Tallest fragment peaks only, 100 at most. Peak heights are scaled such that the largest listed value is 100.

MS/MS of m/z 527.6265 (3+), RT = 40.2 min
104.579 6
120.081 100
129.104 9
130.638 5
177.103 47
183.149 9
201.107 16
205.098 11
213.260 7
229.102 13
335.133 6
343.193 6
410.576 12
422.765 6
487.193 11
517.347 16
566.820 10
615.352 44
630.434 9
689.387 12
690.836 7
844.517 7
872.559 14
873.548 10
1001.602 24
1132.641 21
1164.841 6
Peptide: GFFPMEELLTLRK
Match confidence: almost certain
Other candidates: none
Molecular formula: C74H117N17O19S | Calculated mass: 1579.8432 Da | Cleavages seen: 7 of 12 | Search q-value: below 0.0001 | Protein match: 1-deoxy-D-xylulose-5-phosphate synthase (DEACI_0479, A0A8S0WIC9) | Residues: 84-96 | Measured neutral mass: 1579.858 Da
Interpreted peaks: 120.08: imm F, 129.10: y(1)-18, 177.10: a(2), 201.11: internal-PM-28, 205.10: b(2), 229.10: internal-PM, 517.35: y(4), 566.82: y(9)(2+), 615.35: y(10)(2+), 630.43: y(5), 872.56: y(7), 1001.60: y(8), 1132.64: y(9)

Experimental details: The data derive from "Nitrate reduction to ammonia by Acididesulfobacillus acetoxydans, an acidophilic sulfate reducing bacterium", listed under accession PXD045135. The analysed material came from Acididesulfobacillus acetoxydans. Conditions of this sample: strain: DSM 29876; material: cells; medium: anoxic basal medium with glycerol and yeast extract; time: mid-exponential phase; treatment: sulfate as electron acceptor (20 mM sulfate). Digestion protease: trypsin. The instrument was Orbitrap Exploris 480, and the fragmentation method was HCD.